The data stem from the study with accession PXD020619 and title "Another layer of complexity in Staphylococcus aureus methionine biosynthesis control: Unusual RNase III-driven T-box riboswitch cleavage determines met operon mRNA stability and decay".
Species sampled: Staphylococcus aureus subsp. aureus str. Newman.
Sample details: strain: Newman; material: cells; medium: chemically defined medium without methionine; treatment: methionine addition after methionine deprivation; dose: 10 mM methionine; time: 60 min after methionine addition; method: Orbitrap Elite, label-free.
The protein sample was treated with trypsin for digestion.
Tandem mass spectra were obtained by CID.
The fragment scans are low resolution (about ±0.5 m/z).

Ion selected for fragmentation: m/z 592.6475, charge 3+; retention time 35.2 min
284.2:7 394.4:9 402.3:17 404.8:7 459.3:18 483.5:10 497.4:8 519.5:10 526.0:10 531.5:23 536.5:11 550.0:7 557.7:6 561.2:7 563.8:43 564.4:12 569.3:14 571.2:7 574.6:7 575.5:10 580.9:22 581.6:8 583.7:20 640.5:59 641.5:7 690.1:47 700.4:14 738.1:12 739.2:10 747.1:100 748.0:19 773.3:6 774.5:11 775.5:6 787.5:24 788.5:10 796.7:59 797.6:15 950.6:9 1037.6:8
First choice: SPVNVNQSYSIK[+57.0215]PGTK
Match probability: 65%
Other contenders: SPVNVNQSYSIKPGTK[+57.0215] (5%)
The doubt is over which residue is modified.
Peak assignments (first sequence):
  284.2 b3
  394.4 y7(2+)
  402.3 y4
  404.8 b8-H2O(2+)
  497.4 b5
  519.5 y9(2+)
  531.5 y14(3+)
  563.8 y15(3+)
  569.3 y5-H2O
  583.7 y10(2+)
  640.5 y11(2+)
  690.1 y12(2+)
  700.4 y6
  747.1 y13(2+)
  787.5 y7
  788.5 y7 isotope
  796.7 y14(2+)
  950.6 y8
  1037.6 y9